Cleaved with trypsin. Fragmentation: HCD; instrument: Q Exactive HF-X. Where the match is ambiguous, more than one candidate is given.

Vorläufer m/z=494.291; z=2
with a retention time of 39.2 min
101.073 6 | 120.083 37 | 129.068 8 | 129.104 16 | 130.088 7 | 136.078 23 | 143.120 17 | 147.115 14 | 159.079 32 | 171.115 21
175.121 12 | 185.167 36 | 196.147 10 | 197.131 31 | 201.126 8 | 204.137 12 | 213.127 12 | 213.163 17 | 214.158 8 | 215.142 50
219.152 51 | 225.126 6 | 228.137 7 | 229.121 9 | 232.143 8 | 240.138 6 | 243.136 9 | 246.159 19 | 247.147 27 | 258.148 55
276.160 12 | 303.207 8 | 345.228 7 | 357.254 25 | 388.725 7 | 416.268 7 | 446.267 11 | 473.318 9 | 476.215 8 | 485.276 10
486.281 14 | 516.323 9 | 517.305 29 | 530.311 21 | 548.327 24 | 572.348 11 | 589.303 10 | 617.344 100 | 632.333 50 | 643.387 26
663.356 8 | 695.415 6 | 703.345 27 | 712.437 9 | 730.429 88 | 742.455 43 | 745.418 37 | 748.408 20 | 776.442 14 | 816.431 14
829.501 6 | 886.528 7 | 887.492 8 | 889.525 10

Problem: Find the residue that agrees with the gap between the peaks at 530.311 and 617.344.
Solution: The difference is 87.033, which corresponds to serine (S), residue mass 87.032.

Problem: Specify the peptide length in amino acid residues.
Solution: It has 10 residues.

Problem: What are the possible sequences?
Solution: TGVISNALGR
Confidence in the match: 99%

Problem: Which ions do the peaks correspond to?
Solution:
159.079,b2
175.121,y1
232.143,y2
240.138,b3-H2O
258.148,b3
345.228,y3
416.268,y4
530.311,y5
617.344,y6
730.429,y7
829.501,y8
886.528,y9
Probable second peptide in the scan: VAINIDDAR, 2+, precursor 493.77. Ions: b2 171.115, y2 246.159, y4 476.215, y5 589.303, y6 703.345, y7 816.431